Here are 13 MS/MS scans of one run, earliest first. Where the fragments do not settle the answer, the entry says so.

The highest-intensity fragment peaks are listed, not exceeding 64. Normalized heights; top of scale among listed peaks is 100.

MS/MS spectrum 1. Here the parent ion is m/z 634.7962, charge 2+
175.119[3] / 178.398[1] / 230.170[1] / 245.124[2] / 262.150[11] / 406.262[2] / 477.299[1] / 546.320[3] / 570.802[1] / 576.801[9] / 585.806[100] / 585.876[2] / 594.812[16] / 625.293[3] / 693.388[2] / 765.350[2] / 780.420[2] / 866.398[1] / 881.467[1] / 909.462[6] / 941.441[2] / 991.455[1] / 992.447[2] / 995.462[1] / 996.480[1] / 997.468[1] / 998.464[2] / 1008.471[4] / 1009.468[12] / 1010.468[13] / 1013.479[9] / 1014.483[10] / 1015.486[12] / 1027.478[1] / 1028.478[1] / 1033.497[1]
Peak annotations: 175.119 (y1) | 262.150 (y2) | 625.293 (y5) | 406.262 (b1) | 477.299 (b2) | 245.124 (y2-17) | 765.350 (y7-98) | 546.320 (b3-98) | 693.388 (b4-98) | 780.420 (b5-98) | 909.462 (b6-98) | 585.806 (p-98^2+)
ID: (+304.21)-TAS(+79.97)FSESR (near certain, 98%)
Calculated mass: 1267.5770 Da | Organism: Homo sapiens

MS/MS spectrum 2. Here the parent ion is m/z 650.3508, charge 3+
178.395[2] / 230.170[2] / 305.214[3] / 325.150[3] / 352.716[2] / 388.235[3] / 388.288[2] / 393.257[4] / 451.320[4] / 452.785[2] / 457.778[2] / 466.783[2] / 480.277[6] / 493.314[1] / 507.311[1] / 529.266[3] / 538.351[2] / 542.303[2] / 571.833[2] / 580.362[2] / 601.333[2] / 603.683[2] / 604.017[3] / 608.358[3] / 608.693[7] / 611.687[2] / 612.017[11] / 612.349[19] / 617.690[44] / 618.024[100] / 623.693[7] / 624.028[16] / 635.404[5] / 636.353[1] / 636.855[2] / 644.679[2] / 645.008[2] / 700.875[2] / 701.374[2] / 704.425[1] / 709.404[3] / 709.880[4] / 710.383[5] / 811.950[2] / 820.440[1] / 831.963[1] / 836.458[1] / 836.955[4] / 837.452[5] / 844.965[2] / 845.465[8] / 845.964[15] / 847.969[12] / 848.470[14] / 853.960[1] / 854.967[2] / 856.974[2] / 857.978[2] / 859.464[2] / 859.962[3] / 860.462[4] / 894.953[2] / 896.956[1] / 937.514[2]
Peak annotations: 451.320 (y1) | 580.362 (y2) | 709.404 (y3) | 937.514 (y5) | 820.440 (y4-18) | 393.257 (b4-98^2+) | 457.778 (b5-98^2+) | 507.311 (b6-98^2+) | 571.833 (b7-98^2+) | 636.353 (b8-98^2+) | 700.875 (b9-98^2+) | 617.690 (p-98^3+) | 644.679 (p-17^3+) | 305.214 (whole tag) | 636.855 (b8-98^2+ isotope) | 645.008 (p-17^3+ isotope) | 701.374 (b9-98^2+ isotope)
ID: (+304.21)-RRVS(+79.97)EVEEEK(+304.21) (near certain, 99%)
Calculated mass: 1948.0276 Da | Organism: Homo sapiens

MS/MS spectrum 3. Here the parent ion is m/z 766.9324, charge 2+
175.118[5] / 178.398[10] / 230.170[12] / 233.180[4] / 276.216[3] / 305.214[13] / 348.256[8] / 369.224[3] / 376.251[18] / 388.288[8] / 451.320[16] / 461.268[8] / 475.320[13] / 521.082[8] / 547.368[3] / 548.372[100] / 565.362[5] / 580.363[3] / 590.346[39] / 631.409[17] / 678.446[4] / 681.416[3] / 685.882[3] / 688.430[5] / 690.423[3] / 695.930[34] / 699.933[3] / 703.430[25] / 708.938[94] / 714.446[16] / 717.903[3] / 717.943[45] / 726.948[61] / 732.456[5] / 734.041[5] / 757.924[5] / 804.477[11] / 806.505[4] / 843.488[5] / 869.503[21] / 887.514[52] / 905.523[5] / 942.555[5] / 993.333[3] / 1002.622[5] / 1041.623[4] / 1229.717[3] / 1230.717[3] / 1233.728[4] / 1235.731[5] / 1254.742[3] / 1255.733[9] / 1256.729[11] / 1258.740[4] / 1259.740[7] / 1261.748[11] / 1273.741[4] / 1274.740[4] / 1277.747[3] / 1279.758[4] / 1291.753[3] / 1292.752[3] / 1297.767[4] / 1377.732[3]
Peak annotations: 451.320 (y1) | 548.372 (y2) | 376.251 (b1) | 475.320 (b2) | 590.346 (b3) | 703.430 (b4) | 804.477 (b5) | 631.409 (y3-98) | 732.456 (y4-98) | 887.514 (b6-98) | 348.256 (a1) | 717.943 (p-98^2+) | 757.924 (p-18^2+) | 305.214 (whole tag)
ID: (+304.21)-AVDITT(+79.97)PK(+304.21) (near certain, 99%)
Calculated mass: 1531.8508 Da | Organism: Homo sapiens

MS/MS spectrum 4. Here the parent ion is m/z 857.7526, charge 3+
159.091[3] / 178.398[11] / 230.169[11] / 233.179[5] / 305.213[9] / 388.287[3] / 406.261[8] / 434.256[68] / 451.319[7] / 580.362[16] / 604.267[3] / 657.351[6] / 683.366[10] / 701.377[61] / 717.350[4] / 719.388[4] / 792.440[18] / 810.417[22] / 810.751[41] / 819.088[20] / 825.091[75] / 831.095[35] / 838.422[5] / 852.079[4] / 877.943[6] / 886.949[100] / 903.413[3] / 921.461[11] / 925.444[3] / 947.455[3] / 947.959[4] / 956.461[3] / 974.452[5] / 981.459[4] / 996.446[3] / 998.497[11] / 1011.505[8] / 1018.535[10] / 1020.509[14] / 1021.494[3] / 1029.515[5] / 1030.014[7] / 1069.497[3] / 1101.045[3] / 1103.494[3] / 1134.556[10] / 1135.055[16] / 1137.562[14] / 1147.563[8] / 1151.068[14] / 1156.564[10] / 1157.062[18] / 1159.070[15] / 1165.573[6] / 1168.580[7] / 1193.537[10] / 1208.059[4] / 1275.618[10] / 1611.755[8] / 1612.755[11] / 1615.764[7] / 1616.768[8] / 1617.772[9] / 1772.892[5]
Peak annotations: 451.319 (y1) | 580.362 (y2) | 792.440 (y4) | 1018.535 (y6) | 1275.618 (y8) | 838.422 (y11^2+) | 1772.892 (y12) | 886.949 (y12^2+) | 1069.497 (y15^2+) | 434.256 (b1) | 996.446 (b14^2+) | 877.943 (y12-18^2+) | 921.461 (y13-98^2+) | 1020.509 (y15-98^2+) | 701.377 (b4-98) | 947.455 (b14-98^2+) | 406.261 (a1) | 825.091 (p-98^3+) | 852.079 (p-17^3+) | 305.213 (whole tag) | 947.959 (b14-98^2+ isotope)
ID: (+304.21)-EPTS(+79.97)PPFRPC(+57.02)PEPDEK(+304.21) (near certain, 98%)
Calculated mass: 2570.2373 Da | Organism: Homo sapiens

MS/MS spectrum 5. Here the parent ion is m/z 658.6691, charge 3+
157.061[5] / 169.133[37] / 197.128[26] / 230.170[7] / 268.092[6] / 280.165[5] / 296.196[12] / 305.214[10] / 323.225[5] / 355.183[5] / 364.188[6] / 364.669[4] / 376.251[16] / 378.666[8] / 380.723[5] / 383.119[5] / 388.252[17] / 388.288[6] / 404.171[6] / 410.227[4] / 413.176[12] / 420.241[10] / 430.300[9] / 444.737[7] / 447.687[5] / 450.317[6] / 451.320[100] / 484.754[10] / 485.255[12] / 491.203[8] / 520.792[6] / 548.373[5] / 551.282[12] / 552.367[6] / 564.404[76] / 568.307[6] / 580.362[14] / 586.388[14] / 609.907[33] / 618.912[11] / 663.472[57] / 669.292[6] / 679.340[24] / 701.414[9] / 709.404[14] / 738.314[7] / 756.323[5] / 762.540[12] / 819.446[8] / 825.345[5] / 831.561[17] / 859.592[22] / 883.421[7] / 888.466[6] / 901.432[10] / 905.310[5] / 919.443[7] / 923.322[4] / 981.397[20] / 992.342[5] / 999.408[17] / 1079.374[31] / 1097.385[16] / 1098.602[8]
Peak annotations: 451.320 (y1) | 564.404 (y2) | 663.472 (y3) | 762.540 (y4) | 859.592 (y5) | 430.300 (y5^2+) | 669.292 (b3-98) | 756.323 (b4-98) | 923.322 (b5-18) | 1097.385 (b7-18) | 296.196 (internal PVV) | 305.214 (whole tag)
ID: (+304.21)-T(+79.97)NS(+79.97)SSSSPVVLK(+304.21) (very likely, 85%); or (+304.21)-T(+79.97)NSS(+79.97)SSSPVVLK(+304.21) (long shot, 10%)
Localization is not certain.
Calculated mass: 1972.9769 Da | Organism: Homo sapiens

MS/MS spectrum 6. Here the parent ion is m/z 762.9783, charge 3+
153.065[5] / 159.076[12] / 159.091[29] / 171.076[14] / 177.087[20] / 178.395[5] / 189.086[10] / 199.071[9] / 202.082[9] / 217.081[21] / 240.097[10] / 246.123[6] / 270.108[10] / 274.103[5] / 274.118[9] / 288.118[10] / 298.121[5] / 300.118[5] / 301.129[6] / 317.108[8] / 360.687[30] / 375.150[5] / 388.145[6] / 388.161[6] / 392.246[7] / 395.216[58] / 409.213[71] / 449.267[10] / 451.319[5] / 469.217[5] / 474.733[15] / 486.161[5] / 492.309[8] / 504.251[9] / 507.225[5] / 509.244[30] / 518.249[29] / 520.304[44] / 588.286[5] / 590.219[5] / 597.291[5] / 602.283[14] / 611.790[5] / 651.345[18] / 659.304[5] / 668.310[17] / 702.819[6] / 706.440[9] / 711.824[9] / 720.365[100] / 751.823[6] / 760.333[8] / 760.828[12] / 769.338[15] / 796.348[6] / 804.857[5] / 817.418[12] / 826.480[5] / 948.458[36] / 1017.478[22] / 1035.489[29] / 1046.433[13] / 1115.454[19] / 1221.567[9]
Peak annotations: 177.087 (y2) | 392.246 (b1) | 449.267 (b2) | 520.304 (b3) | 651.345 (b4) | 1046.433 (b7) | 159.076 (y2-18) | 288.118 (y3-18) | 375.150 (y4-18) | 720.365 (b5-98) | 817.418 (b6-98) | 948.458 (b7-98) | 1035.489 (b8-98) | 1115.454 (b8-18) | 1221.567 (b9-98) | 492.309 (a3) | 171.076 (internal ST-18) | 189.086 (internal ST) | 199.071 (internal SE-18) | 202.082 (internal NS) | 217.081 (internal SE) | 246.123 (internal SW-28) | 274.103 (internal SDA) | 274.118 (internal SW) | 301.129 (internal WN) | 317.108 (internal NSD) | 388.145 (internal NSDA) | 388.161 (internal SWN) | 159.091 (imm W)
ID: (+304.21)-SGAMS(+79.97)PMSWNSDASTSEAS (near certain, 99%)
Calculated mass: 2285.9142 Da | Organism: Homo sapiens

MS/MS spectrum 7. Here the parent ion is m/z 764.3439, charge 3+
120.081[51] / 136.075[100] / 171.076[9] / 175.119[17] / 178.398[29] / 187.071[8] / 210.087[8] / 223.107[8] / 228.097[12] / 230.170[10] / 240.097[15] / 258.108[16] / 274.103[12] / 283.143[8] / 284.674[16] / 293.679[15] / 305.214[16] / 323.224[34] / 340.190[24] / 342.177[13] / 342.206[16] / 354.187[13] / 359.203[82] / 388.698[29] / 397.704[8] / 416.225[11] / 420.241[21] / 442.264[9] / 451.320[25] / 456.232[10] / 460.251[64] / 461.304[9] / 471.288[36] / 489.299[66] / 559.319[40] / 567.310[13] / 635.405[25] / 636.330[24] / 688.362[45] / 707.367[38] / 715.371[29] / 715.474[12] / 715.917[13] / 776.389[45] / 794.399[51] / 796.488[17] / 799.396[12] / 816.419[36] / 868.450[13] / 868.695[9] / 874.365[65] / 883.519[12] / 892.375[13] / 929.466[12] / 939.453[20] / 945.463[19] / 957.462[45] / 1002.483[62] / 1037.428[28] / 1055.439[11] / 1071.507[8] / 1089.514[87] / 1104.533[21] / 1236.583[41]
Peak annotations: 175.119 (y1) | 359.203 (y3) | 460.251 (y4) | 559.319 (y5) | 688.362 (y6) | 816.419 (y7) | 945.463 (y8) | 1002.483 (y9) | 1089.514 (y10) | 1236.583 (y11) | 420.241 (b1) | 567.310 (b2) | 892.375 (b5) | 1055.439 (b6) | 342.177 (y3-17) | 799.396 (y7-17) | 1071.507 (y10-18) | 636.330 (b3-98) | 707.367 (b4-98) | 794.399 (b5-98) | 874.365 (b5-18) | 957.462 (b6-98) | 1037.428 (b6-18) | 1104.533 (b7-98) | 187.071 (internal GE) | 240.097 (internal EQ-18) | 258.108 (internal EQ) | 274.103 (internal SGE) | 120.081 (imm F) | 136.075 (imm Y) | 305.214 (whole tag)
ID: (+304.21)-DFS(+79.97)ASYFSGEQEVTPSR (near certain, 99%)
Calculated mass: 2290.0116 Da | Organism: Homo sapiens

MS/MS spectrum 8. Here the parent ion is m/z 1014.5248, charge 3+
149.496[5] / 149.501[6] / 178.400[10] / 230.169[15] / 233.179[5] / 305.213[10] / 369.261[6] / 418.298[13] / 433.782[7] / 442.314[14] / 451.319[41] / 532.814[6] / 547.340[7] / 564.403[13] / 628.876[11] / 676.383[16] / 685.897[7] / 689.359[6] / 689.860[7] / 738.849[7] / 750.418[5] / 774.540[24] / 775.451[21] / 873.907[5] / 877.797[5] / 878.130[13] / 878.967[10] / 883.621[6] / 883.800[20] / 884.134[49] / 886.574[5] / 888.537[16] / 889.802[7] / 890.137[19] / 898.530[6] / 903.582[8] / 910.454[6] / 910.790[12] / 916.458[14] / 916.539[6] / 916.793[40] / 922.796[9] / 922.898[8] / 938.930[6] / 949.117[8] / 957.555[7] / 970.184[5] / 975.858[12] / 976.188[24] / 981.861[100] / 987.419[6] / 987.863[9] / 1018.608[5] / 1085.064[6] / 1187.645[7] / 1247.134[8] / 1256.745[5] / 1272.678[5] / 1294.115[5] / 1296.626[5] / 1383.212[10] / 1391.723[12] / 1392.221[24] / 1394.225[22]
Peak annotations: 451.319 (y1) | 883.621 (y2) | 442.314 (y2^2+) | 1256.745 (y6) | 628.876 (y6^2+) | 685.897 (y7^2+) | 750.418 (y8^2+) | 878.967 (y11^2+) | 418.298 (b1) | 547.340 (b2) | 676.383 (b3) | 775.451 (b4) | 888.537 (b5) | 1085.064 (y15-98^2+) | 957.555 (b6-98) | 1187.645 (b8-98) | 1247.134 (b18-98^2+) | 981.861 (p-98^3+) | 305.213 (whole tag)
ID: (+304.21)-LEEVLS(+79.97)TEGAEENGNSDK(+304.21)K(+304.21) (likely, 80%); or (+304.21)-LEEVLST(+79.97)EGAEENGNSDK(+304.21)K(+304.21) (long shot, 20%)
Localization is not certain.
Organism: Homo sapiens

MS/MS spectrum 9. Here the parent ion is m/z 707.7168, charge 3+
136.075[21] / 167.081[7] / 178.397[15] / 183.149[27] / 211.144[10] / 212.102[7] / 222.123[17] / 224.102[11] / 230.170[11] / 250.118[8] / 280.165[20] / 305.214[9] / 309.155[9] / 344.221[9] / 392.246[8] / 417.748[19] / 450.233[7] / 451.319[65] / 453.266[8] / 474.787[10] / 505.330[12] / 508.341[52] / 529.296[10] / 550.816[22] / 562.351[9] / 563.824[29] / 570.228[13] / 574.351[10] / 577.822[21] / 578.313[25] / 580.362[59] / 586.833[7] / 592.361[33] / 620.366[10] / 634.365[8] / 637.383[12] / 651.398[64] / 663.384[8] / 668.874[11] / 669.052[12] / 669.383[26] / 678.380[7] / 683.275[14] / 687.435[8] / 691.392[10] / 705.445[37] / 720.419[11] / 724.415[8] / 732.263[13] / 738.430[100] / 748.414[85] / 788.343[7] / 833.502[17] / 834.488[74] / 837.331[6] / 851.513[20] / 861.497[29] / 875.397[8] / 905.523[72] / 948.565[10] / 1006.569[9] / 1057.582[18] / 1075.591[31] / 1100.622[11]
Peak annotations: 451.319 (y1) | 580.362 (y2) | 651.398 (y3) | 738.430 (y4) | 851.513 (y5) | 948.565 (y6) | 474.787 (y6^2+) | 392.246 (b1) | 505.330 (b2) | 592.361 (b3) | 705.445 (b4) | 834.488 (b5) | 905.523 (b6) | 1006.569 (b7) | 562.351 (y2-18) | 720.419 (y4-18) | 833.502 (y5-18) | 417.748 (y5-17^2+) | 574.351 (b3-18) | 687.435 (b4-18) | 1075.591 (b8-98) | 183.149 (internal PL-28) | 211.144 (internal PL) | 305.214 (whole tag)
ID: (+304.21)-SLSLEATS(+79.97)PLSAEK(+304.21) (near certain, 99%)
Calculated mass: 2120.1263 Da | Organism: Homo sapiens

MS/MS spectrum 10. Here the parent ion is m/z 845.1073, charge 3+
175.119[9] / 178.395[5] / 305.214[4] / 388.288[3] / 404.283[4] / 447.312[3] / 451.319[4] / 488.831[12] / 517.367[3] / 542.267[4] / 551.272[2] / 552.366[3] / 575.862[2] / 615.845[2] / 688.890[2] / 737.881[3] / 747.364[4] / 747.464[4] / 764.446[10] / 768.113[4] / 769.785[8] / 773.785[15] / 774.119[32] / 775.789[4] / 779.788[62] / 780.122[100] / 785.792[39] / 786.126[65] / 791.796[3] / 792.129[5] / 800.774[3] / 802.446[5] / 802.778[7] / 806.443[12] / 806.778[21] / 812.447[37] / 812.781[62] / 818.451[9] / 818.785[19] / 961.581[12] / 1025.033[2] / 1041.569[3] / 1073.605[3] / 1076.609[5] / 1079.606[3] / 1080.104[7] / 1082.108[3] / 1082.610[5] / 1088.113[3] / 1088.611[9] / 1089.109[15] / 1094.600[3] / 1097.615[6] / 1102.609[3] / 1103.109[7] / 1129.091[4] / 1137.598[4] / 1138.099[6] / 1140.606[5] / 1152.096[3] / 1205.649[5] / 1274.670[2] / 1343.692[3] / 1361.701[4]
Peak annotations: 175.119 (y1) | 961.581 (y8) | 1076.609 (y9) | 1205.649 (y10) | 447.312 (b2^2+) | 1274.670 (y11-98) | 1361.701 (y12-98) | 488.831 (b3-98^2+) | 615.845 (b5-98^2+) | 737.881 (b7-98^2+) | 1025.033 (b12-98^2+) | 812.447 (p-98^3+) | 305.214 (whole tag) | 812.781 (p-98^3+ isotope)
ID: (+304.21)-K(+304.21)RT(+79.97)SS(+79.97)EDNLYLAVLR (likely, 75%); or (+304.21)-K(+304.21)RT(+79.97)S(+79.97)SEDNLYLAVLR (long shot, 10%)
Localization is not certain.
Organism: Homo sapiens

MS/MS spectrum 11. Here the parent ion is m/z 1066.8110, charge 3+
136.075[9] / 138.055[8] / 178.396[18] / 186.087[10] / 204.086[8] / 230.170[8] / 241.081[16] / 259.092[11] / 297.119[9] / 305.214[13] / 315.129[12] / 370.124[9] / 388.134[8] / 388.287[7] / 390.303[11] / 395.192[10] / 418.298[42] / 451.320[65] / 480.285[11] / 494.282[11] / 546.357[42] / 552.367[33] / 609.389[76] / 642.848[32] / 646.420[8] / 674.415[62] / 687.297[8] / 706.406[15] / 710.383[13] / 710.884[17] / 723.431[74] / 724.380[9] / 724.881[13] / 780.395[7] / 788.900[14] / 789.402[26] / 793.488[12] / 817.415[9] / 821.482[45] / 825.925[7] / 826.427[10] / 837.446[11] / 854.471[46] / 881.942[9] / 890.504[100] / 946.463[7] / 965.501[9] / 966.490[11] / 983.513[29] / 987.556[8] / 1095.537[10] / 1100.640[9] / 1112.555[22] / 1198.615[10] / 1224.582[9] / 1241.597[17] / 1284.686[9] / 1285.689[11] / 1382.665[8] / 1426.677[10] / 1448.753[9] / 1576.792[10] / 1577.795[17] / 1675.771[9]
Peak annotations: 451.320 (y1) | 552.367 (y2) | 609.389 (y3) | 723.431 (y4) | 854.471 (y5) | 983.513 (y6) | 1112.555 (y7) | 1241.597 (y8) | 1426.677 (y10) | 418.298 (b1) | 546.357 (b2) | 674.415 (b3) | 821.482 (b4) | 1198.615 (b7) | 706.406 (y4-17) | 837.446 (y5-17) | 965.501 (y6-18) | 966.490 (y6-17) | 1095.537 (y7-17) | 1224.582 (y8-17) | 890.504 (b5-98) | 987.556 (b6-98) | 1100.640 (b7-98) | 1382.665 (b9-98) | 390.303 (a1) | 646.420 (a3) | 793.488 (a4) | 186.087 (internal GQ) | 241.081 (internal EE-18) | 259.092 (internal EE) | 297.119 (internal EGQ-18) | 315.129 (internal EGQ) | 370.124 (internal EEE-18) | 388.134 (internal EEE) | 136.075 (imm Y) | 305.214 (whole tag)
ID: (+304.21)-LQQFS(+79.97)PLS(+79.97)DYEGQEEEMNGTK(+304.21) (very likely, 90%); or (+304.21)-LQQFS(+79.97)PLSDY(+79.97)EGQEEEMNGTK(+304.21) (long shot, 5%)
Localization is not certain.
Calculated mass: 3197.4162 Da | Organism: Homo sapiens

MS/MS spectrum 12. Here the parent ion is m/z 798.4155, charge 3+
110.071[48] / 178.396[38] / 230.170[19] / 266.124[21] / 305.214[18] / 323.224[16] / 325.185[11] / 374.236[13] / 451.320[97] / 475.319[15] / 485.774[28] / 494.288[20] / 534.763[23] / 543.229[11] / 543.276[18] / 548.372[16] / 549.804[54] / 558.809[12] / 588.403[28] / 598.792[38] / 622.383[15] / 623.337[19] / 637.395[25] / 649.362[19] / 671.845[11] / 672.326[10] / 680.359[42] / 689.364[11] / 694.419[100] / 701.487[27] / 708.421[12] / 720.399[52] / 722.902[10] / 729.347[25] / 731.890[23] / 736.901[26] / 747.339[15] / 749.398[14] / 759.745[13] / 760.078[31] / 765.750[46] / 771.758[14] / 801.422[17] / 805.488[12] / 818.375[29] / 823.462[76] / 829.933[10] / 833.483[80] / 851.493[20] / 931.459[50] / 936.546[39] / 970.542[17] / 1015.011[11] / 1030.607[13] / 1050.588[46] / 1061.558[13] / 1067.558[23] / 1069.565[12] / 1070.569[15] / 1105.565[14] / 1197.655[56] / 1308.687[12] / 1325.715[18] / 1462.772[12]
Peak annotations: 451.320 (y1) | 637.395 (y2) | 694.419 (y3) | 823.462 (y4) | 936.546 (y5) | 1050.588 (y6) | 1197.655 (y7) | 1325.715 (y8) | 1462.772 (y9) | 731.890 (y9^2+) | 747.339 (b3) | 818.375 (b4) | 931.459 (b5) | 534.763 (b6^2+) | 598.792 (b7^2+) | 672.326 (b8^2+) | 729.347 (b9^2+) | 1308.687 (y8-17) | 649.362 (b3-98) | 720.399 (b4-98) | 833.483 (b5-98) | 970.542 (b6-98) | 485.774 (b6-98^2+) | 549.804 (b7-98^2+) | 623.337 (b8-98^2+) | 680.359 (b9-98^2+) | 736.901 (b10-98^2+) | 801.422 (b11-98^2+) | 829.933 (b12-98^2+) | 765.750 (p-98^3+) | 266.124 (internal HQ) | 110.071 (imm H) | 305.214 (whole tag)
ID: (+304.21)-S(+79.97)FQAIHQFNLEGWK(+304.21) (near certain, 99%)
Calculated mass: 2392.2226 Da | Organism: Homo sapiens

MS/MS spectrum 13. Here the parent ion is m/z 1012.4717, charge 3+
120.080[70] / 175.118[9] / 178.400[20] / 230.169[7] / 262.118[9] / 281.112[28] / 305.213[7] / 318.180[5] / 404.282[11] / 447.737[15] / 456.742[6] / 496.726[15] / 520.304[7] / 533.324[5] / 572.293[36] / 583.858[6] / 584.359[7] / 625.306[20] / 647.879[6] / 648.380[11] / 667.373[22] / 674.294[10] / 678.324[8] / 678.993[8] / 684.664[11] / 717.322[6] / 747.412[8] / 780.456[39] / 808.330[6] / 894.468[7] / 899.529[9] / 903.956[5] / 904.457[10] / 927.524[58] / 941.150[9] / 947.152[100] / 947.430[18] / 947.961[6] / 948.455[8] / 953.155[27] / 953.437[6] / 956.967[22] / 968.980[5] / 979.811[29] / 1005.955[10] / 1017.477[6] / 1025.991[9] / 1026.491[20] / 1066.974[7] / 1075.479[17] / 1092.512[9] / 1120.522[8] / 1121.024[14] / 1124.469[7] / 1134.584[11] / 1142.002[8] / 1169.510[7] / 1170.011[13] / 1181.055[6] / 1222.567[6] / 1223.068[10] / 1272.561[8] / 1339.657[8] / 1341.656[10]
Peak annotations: 175.118 (y1) | 572.293 (y5) | 496.726 (y8^2+) | 674.294 (y11^2+) | 520.304 (b3) | 667.373 (b4) | 780.456 (b5) | 927.524 (b6) | 894.468 (y8-98) | 447.737 (y8-98^2+) | 625.306 (y11-98^2+) | 1005.955 (y18-98^2+) | 1272.561 (b20-17^2+) | 899.529 (a6) | 979.811 (p-98^3+) | 120.080 (imm F) | 305.213 (whole tag)
ID: (+304.21)-GASFLFPPAESLS(+79.97)PEEPRS(+79.97)PGGWR (likely, 75%); or (+304.21)-GASFLFPPAES(+79.97)LSPEEPRS(+79.97)PGGWR (long shot, 15%)
Localization is not certain.
Organism: Homo sapiens

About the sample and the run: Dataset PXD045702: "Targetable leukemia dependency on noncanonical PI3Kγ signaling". The sample comes from Homo sapiens. Conditions of this sample: extract: phosphopeptide enrichment (Fe-NTA). Peptides were generated by digestion with trypsin. Acquisition: HCD on Orbitrap Fusion Lumos.